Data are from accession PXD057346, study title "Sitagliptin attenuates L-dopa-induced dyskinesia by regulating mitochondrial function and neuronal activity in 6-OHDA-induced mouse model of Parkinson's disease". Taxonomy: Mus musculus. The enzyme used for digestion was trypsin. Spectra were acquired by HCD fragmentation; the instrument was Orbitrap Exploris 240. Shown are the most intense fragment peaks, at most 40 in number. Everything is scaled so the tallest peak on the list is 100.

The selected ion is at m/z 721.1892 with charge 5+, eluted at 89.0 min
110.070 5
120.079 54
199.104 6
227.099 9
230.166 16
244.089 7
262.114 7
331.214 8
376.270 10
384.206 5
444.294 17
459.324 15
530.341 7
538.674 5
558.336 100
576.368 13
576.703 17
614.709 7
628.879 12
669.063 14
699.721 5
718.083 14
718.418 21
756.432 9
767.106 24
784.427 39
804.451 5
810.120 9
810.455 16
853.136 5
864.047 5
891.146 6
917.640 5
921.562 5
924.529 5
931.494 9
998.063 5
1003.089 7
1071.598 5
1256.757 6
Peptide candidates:
1) [TMT6plex]-TLNPEFNEEFFYDIK[TMT6plex]HSDLAK[TMT6plex]K[TMT6plex]: very high
Modified residues: a TMT 6/10/11-plex tag on the N-terminus, a TMT 6/10/11-plex tag on K15, a TMT 6/10/11-plex tag on K21 and a TMT 6/10/11-plex tag on K22
Mass error: -15.1 ppm
Neutral mass: 3600.910 Da
Order not shown by the fragments: P4-E5, H16-D18, L19-K21
Fragment ions: imm. H = 110.070; imm. F = 120.079; internal PE-CO = 199.104; internal PE = 227.099; tag ion = 230.166; internal NE = 244.089; internal FN = 262.114; b1 = 331.214; y1 = 376.270; b2 = 444.294; y4++ = 459.324; a3 = 530.341; y8+++ = 538.674; b3 = 558.336; y9+++ = 576.368; y9+++ iso1 = 576.703; y10+++ = 614.709; y7++ = 628.879; y11+++ = 669.063; y12+++ = 718.083; y12+++ iso1 = 718.418; a5 = 756.432; y13+++ = 767.106; b5 = 784.427; y14+++ = 810.120; y14+++ iso1 = 810.455; y15+++ = 853.136; y9++ = 864.047; y16+++ = 891.146; y4 = 917.640; y10++ = 921.562; b6 = 931.494; y11++ = 1003.089; y7 = 1256.757